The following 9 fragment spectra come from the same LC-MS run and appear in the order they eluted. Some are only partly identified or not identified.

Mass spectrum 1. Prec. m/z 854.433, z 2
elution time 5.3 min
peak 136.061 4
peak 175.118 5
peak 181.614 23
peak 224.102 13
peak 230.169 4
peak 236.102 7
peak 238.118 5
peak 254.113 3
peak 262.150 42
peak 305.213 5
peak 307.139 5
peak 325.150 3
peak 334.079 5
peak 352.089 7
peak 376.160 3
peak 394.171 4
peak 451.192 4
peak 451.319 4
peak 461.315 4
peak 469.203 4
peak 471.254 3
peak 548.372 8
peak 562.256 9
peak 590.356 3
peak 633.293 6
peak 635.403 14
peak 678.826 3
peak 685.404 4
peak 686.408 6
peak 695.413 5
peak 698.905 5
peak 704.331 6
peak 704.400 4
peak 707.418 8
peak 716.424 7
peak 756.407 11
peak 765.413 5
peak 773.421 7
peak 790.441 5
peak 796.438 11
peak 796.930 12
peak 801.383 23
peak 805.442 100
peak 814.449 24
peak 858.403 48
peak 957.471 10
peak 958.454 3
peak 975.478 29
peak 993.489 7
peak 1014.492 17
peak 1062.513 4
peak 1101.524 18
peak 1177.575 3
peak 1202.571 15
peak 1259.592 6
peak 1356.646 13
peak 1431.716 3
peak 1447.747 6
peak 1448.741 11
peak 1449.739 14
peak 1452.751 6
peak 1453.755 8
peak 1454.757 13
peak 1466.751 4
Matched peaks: {"whole tag": 305.21, "y1": 451.32, "b1": 461.32, "y2": 548.37, "b2": 590.36, "y3": 635.40, "b3": 704.40, "b4-H3PO4": 773.42, "precursor-H3PO4(2+)": 805.44, "b6-H3PO4": 975.48, "b7-H3PO4": 1062.51}
Peptide: [TMTpro]-RENS[Phospho]SDSPK[TMTpro]
Probability correct: 0.60
Runners-up: [TMTpro]-RENSS[Phospho]DSPK[TMTpro] (confidence 0.35)
Positional isomers that this scan does not fully resolve.
Observed mass: 1706.851 Da

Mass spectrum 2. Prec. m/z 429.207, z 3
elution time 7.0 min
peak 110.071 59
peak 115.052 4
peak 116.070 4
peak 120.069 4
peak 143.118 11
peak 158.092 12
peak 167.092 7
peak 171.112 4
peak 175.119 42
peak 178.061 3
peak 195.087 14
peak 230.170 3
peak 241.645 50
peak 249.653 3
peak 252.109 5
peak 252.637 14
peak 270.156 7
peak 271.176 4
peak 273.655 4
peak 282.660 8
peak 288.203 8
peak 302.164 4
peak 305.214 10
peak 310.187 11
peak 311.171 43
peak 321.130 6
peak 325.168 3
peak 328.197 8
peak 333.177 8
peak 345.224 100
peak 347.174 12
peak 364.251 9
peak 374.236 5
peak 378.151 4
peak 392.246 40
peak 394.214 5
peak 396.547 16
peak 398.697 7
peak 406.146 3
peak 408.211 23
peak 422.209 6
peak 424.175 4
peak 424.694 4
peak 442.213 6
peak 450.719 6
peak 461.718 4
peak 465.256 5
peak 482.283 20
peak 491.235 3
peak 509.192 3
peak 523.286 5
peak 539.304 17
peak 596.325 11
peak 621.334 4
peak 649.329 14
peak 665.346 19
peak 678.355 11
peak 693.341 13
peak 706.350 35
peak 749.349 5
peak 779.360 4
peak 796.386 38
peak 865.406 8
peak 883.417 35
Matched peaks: {"immonium H": 110.07, "int(GL-CO)": 143.12, "y1-NH3": 158.09, "int(GH-CO)": 167.09, "int(GL)": 171.11, "y1": 175.12, "int(GH)": 195.09, "y4(2+)": 241.65, "int(GGH)": 252.11, "y5(2+)": 270.16, "y2-NH3": 271.18, "y2": 288.20, "whole tag": 305.21, "y3-NH3": 328.20, "y7-H3PO4(2+)": 333.18, "y3": 345.22, "a1": 364.25, "b1": 392.25, "precursor-H3PO4(3+)": 396.55, "y8-H3PO4(2+)": 398.70, "b6-H3PO4(2+)": 422.21, "b7-H3PO4(2+)": 450.72, "y4-NH3": 465.26, "y4": 482.28, "b2": 523.29, "y5": 539.30, "y6": 596.33, "b4-H3PO4": 649.33, "y7-H3PO4": 665.35, "b5-H3PO4": 706.35, "y8-H3PO4": 796.39}
Peptide: [TMTpro]-SMS[Phospho]GGHGLR
Probability correct: 0.99
Runners-up: none in contention
Modifications: a TMTpro tag on the N-terminus and phosphorylation on S3; Observed mass: 1284.599 Da

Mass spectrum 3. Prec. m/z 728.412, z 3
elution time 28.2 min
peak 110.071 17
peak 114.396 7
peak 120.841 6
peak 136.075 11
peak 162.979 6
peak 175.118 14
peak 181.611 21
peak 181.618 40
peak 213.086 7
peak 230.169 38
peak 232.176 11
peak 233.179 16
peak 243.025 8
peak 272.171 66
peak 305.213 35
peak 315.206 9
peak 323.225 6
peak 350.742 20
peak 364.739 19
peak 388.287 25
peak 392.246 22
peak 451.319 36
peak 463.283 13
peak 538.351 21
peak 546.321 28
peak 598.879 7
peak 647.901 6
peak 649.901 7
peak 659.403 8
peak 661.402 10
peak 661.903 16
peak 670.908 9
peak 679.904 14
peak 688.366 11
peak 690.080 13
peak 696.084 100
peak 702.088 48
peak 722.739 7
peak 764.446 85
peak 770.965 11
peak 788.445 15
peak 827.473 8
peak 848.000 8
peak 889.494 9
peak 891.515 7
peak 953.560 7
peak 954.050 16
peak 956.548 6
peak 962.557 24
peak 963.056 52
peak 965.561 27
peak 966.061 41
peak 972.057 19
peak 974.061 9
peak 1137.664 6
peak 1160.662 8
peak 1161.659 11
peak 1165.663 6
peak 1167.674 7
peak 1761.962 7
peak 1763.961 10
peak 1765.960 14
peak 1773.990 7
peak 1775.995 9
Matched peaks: {"whole tag": 305.21, "b1": 392.25, "y1": 451.32, "b2": 463.28, "y2": 538.35, "b3-H3PO4": 546.32, "y5(2+)": 598.88, "b4-H3PO4": 659.40, "b7-H3PO4(2+)": 661.40, "b7-H3PO4(2+) iso1": 661.90, "precursor-NH3(3+)": 722.74, "y4": 764.45, "b5-H3PO4": 788.45, "b6-H3PO4": 889.49}
Peptide: [TMTpro]-SAT[Phospho]LETK[TMTpro]PESK[TMTpro]
Probability correct: 0.98
Runners-up: none in contention
Modifications: a TMTpro tag on the N-terminus, phosphorylation on T3, a TMTpro tag on K7 and a TMTpro tag on K11; Observed mass: 2182.214 Da

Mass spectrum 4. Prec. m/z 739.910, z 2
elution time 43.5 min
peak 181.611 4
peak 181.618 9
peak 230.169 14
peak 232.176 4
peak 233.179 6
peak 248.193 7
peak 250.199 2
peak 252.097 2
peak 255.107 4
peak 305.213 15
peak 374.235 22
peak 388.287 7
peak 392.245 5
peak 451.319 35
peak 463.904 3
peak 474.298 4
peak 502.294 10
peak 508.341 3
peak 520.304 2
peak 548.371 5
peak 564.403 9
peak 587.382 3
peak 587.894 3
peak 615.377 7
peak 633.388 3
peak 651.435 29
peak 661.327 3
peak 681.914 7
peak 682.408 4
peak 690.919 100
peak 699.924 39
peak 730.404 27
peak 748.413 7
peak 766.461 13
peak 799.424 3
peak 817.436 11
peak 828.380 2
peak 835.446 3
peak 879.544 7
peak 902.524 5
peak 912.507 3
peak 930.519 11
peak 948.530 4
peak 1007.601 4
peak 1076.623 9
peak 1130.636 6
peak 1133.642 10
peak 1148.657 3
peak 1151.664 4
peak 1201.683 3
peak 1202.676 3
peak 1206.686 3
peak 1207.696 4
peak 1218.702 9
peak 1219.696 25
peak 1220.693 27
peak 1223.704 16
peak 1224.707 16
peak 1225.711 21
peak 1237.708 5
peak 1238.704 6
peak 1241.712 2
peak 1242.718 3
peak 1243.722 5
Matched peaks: {"whole tag": 305.21, "y1": 451.32, "b2-H3PO4": 502.29, "y2": 564.40, "b3-H3PO4": 615.38, "y3": 651.44, "precursor-H3PO4(2+)": 690.92, "b4-H3PO4": 730.40, "y4": 766.46, "b5-H3PO4": 817.44, "b4": 828.38, "y5": 879.54, "b6-H3PO4": 930.52, "y6": 1007.60}
Peptide: [TMTpro]-S[Phospho]QLDSLK[TMTpro]
Probability correct: 0.99
Runners-up: none in contention
Modifications: a TMTpro tag on the N-terminus, phosphorylation on S1 and a TMTpro tag on K7; Observed mass: 1477.805 Da

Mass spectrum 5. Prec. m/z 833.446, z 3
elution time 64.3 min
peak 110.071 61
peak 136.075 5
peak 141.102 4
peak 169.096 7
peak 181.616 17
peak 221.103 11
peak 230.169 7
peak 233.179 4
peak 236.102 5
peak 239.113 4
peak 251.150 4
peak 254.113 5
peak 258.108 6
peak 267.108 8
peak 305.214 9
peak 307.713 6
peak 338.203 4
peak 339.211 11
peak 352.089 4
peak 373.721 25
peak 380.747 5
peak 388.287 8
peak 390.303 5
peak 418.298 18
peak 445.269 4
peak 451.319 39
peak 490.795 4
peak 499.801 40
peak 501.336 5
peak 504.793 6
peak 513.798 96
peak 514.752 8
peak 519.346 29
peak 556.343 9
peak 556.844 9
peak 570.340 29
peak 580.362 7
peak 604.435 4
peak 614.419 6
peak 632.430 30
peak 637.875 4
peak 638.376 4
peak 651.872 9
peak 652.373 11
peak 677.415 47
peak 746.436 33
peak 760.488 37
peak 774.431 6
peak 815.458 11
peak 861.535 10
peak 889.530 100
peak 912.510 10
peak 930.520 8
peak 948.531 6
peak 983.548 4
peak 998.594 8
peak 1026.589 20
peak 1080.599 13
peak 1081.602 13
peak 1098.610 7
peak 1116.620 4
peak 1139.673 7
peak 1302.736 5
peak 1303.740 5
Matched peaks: {"immonium H": 110.07, "immonium Y": 136.08, "int(PA-CO)": 141.10, "int(PA)": 169.10, "int(EH-CO)": 239.11, "int(HL)": 251.15, "int(QE)": 258.11, "int(EH)": 267.11, "whole tag": 305.21, "y3(2+)": 339.21, "int(PSS[Phospho])": 352.09, "y4-H3PO4(2+)": 373.72, "a1": 390.30, "b1": 418.30, "y1": 451.32, "b2-H2O": 501.34, "b6-H2O(2+)": 504.79, "b6(2+)": 513.80, "y6(2+)": 514.75, "b2": 519.35, "b7(2+)": 570.34, "y2": 580.36, "a3": 604.44, "b3-H2O": 614.42, "b3": 632.43, "b8(2+)": 651.87, "b8(2+) iso1": 652.37, "y3": 677.42, "y4-H3PO4": 746.44, "b4": 760.49, "a5": 861.54, "b5": 889.53, "y6-H3PO4": 930.52, "a6": 998.59, "b6": 1026.59, "y8-H3PO4": 1098.61, "b7": 1139.67, "b8": 1302.74, "b8 iso1": 1303.74}
Peptide: [TMTpro]-LTIQEHLYPAPSS[Phospho]PEK[TMTpro]
Probability correct: 0.98
Runners-up: none in contention
Modifications: a TMTpro tag on the N-terminus, phosphorylation on S13 and a TMTpro tag on K16; Observed mass: 2497.316 Da

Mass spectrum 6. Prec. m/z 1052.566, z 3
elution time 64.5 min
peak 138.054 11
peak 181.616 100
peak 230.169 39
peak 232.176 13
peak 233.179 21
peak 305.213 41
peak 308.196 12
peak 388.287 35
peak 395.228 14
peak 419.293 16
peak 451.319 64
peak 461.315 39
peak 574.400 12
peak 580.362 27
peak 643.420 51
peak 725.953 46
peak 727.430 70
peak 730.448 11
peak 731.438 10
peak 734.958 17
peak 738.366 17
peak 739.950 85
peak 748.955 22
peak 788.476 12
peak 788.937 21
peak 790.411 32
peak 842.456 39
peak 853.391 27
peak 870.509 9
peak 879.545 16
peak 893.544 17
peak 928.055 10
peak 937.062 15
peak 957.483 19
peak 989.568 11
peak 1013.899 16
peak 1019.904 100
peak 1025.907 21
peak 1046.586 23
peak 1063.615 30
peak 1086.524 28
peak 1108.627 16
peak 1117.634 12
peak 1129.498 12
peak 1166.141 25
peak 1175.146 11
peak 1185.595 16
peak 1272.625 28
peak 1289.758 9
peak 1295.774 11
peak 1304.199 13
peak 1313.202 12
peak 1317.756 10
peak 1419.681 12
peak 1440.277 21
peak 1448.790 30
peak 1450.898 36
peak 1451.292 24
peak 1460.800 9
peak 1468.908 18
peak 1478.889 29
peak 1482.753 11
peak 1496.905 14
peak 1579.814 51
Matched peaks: {"whole tag": 305.21, "int(PPL)": 308.20, "int(PPLS)": 395.23, "y1": 451.32, "b1": 461.32, "b2": 574.40, "y2": 580.36, "b3-H2O": 643.42, "y3": 727.43, "b4-H2O": 730.45, "b4-NH3": 731.44, "b9-H3PO4(2+)": 739.95, "b10-H3PO4(2+)": 788.48, "b9(2+)": 788.94, "y11(2+)": 790.41, "y4": 842.46, "b12-H3PO4(2+)": 893.54, "b13-H3PO4(2+)": 937.06, "y5": 957.48, "b7-H3PO4": 989.57, "precursor-H3PO4(3+)": 1019.90, "b8-H3PO4": 1046.59, "y6": 1086.52, "b16-H3PO4(2+)": 1108.63, "b17-H3PO4(2+)": 1166.14, "y7": 1185.60, "y8": 1272.63, "b19-H3PO4(2+)": 1304.20, "b9-H3PO4": 1478.89, "y10": 1482.75, "y11": 1579.81}
Peptide: [TMTpro]-RLSSAS[Phospho]TGK[TMTpro]PPLSVEDDFEK[TMTpro]
Probability correct: 0.40
Runners-up: [TMTpro]-RLSSAST[Phospho]GK[TMTpro]PPLSVEDDFEK[TMTpro] (confidence 0.35); [TMTpro]-RLS[Phospho]SASTGK[TMTpro]PPLSVEDDFEK[TMTpro] (confidence 0.15); [TMTpro]-RLSS[Phospho]ASTGK[TMTpro]PPLSVEDDFEK[TMTpro] (confidence 0.05)
Positional isomers that this scan does not fully resolve.
Observed mass: 3154.676 Da

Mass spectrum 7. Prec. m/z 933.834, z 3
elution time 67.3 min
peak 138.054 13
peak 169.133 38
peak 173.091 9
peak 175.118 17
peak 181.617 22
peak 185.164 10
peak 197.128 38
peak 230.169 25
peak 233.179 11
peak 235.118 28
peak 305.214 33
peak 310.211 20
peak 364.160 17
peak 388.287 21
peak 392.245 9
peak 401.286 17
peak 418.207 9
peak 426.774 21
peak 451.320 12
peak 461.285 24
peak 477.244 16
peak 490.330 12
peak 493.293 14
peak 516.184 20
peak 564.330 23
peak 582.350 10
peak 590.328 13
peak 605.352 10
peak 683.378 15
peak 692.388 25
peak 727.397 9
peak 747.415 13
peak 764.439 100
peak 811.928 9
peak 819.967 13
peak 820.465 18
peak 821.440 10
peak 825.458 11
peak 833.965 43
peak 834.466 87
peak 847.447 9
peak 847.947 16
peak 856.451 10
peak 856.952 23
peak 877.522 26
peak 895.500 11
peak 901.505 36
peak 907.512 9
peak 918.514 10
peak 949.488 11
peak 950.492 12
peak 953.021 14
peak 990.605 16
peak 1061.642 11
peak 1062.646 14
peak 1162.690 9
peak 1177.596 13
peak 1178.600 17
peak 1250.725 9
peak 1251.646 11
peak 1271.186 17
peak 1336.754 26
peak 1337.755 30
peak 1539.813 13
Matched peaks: {"y1": 175.12, "whole tag": 305.21, "int(PHE)": 364.16, "y3": 401.29, "b2(2+)": 426.77, "b3-H3PO4(2+)": 461.29, "int(IPHE)": 477.24, "b5-H3PO4(2+)": 582.35, "int(PHELI)": 590.33, "b7-H3PO4(2+)": 683.38, "y6-NH3": 747.42, "y6": 764.44, "b11-H3PO4(2+)": 856.45, "y7": 877.52, "y8": 990.61, "y9": 1061.64, "y9 iso1": 1062.65, "y10": 1162.69, "b6-H3PO4": 1250.73, "y12": 1336.75, "y12 iso1": 1337.76, "b9-H3PO4": 1539.81}
Peptide: [TMTpro]-K[TMTpro]DS[Phospho]LESDSSTAIIPHELIR
Probability correct: 0.99
Runners-up: none in contention
Modifications: a TMTpro tag on the N-terminus, a TMTpro tag on K1 and phosphorylation on S3; Observed mass: 2798.480 Da

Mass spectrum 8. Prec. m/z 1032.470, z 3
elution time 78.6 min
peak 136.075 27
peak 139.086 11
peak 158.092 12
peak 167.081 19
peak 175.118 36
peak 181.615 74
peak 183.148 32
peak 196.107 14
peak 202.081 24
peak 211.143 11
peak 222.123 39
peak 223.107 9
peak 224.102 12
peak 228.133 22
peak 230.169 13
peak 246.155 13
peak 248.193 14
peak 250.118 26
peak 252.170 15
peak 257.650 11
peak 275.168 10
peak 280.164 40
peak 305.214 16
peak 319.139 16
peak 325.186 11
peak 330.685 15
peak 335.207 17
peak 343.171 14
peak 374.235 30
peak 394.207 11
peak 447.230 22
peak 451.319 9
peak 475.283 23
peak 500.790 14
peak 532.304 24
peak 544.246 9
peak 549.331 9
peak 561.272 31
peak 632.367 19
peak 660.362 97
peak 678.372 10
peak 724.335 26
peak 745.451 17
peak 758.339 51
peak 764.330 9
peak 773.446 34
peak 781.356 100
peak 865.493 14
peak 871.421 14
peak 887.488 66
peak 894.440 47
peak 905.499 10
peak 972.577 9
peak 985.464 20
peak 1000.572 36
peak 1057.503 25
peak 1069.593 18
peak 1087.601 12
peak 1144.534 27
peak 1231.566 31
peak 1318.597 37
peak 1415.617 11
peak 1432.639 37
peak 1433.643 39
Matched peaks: {"immonium Y": 136.08, "y1-NH3": 158.09, "y1": 175.12, "int(PI-CO)": 183.15, "int(NS)": 202.08, "int(PI)": 211.14, "int(LN)": 228.13, "y2": 246.16, "whole tag": 305.21, "int(PIN)": 325.19, "y3-NH3": 343.17, "y4": 447.23, "b2-H3PO4": 475.28, "b3-H3PO4": 532.30, "y5-NH3": 544.25, "y5": 561.27, "b4-H3PO4": 660.36, "y6": 724.34, "b4": 758.34, "y7-NH3": 764.33, "b5-H3PO4": 773.45, "y7": 781.36, "b5": 871.42, "b6-H3PO4": 887.49, "y8": 894.44, "b6": 985.46, "b7-H3PO4": 1000.57, "y9": 1057.50, "b8-H3PO4": 1087.60, "y10": 1144.53, "y11": 1231.57, "y12": 1318.60, "y13-NH3": 1415.62, "y13": 1432.64, "y13 iso1": 1433.64}
Peptide: [TMTpro]-S[Phospho]TGQLNLSTS[Phospho]PINSSSYLGYNSNAR
Probability correct: 0.75
Runners-up: [TMTpro]-ST[Phospho]GQLNLSTS[Phospho]PINSSSYLGYNSNAR (confidence 0.10); [TMTpro]-S[Phospho]TGQLNLST[Phospho]SPINSSSYLGYNSNAR (confidence 0.10)
Positional isomers that this scan does not fully resolve.
Observed mass: 3094.388 Da

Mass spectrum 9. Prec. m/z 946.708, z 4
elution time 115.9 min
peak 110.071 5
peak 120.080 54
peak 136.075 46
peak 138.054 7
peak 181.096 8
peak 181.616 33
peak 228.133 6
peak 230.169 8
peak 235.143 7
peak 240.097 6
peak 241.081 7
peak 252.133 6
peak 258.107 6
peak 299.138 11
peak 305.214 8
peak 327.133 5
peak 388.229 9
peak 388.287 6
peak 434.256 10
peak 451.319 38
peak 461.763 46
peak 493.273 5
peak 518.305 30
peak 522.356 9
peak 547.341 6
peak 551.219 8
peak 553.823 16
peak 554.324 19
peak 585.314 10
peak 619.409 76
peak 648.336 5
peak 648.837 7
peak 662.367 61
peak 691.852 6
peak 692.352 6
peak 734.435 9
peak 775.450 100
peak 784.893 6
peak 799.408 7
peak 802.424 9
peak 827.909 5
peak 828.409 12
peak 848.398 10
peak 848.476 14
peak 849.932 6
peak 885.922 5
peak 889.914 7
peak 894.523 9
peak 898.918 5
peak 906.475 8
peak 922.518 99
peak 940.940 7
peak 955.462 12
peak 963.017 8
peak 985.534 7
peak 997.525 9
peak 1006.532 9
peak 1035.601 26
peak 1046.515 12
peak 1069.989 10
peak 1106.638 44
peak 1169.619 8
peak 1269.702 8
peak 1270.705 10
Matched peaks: {"immonium H": 110.07, "immonium F": 120.08, "immonium Y": 136.08, "int(VQ)": 228.13, "int(QE-H2O)": 240.10, "int(QE)": 258.11, "int(YY-CO)": 299.14, "whole tag": 305.21, "int(YY)": 327.13, "b1": 434.26, "y1": 451.32, "y6(2+)": 493.27, "y2": 522.36, "b2": 547.34, "int(PSHND)": 551.22, "y8(2+)": 585.31, "y3": 619.41, "y10-H3PO4(2+)": 648.34, "y10-H3PO4(2+) iso1": 648.84, "b3": 662.37, "y11-H3PO4(2+)": 691.85, "y11-H3PO4(2+) iso1": 692.35, "y4": 734.44, "b4": 775.45, "y14-H3PO4(2+)": 827.91, "y5": 848.48, "a5": 894.52, "b5": 922.52, "y6": 985.53, "b6": 1035.60, "b7": 1106.64, "y8": 1169.62, "b8": 1269.70, "b8 iso1": 1270.71}
Peptide: [TMTpro]-ELDLFLAYYVQEQDSGQSGS[Phospho]PSHNDPAK[TMTpro]
Probability correct: 0.90
Runners-up: [TMTpro]-ELDLFLAYYVQEQDSGQS[Phospho]GSPSHNDPAK[TMTpro] (confidence 0.05)
Positional isomers that this scan does not fully resolve.
Modifications: a TMTpro tag on the N-terminus, phosphorylation on S20 and a TMTpro tag on K28; Observed mass: 3782.803 Da

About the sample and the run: Source species: Homo sapiens. Urea lysis, reduction/alkylation, LysC/trypsin digestion, TMT16 labelling, pooling, Fe-NTA phosphopeptide enrichment, StageTip desalting; hrMS2 on Orbitrap Eclipse (flow-through fractionated by basic reverse phase for RTS-SPS-MS3). Sample details: strain: RPE1; material: cells; tmt mix: wild type and Cdh1 mutant, barasertib and untreated. Proteins were cut into peptides with trypsin. The peptide ions were fragmented by HCD; the mass spectrometer was Orbitrap Eclipse.